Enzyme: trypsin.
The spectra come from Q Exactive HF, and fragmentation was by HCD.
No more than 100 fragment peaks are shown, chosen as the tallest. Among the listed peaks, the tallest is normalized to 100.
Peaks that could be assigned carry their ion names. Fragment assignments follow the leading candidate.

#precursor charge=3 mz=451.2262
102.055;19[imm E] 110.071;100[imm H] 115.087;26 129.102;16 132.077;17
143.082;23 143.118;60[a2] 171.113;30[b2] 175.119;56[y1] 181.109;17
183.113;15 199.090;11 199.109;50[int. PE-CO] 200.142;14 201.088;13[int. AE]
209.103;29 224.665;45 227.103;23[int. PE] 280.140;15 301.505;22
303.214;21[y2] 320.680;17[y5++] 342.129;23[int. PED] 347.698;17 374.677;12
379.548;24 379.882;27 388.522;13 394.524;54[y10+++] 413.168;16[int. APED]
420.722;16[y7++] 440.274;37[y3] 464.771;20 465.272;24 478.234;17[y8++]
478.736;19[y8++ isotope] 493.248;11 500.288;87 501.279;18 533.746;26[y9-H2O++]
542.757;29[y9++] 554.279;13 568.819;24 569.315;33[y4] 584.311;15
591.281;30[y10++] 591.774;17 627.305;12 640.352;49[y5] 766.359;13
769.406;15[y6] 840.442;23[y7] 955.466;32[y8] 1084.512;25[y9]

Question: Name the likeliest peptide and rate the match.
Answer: VAPEDAEAEHKR (secure, 99%)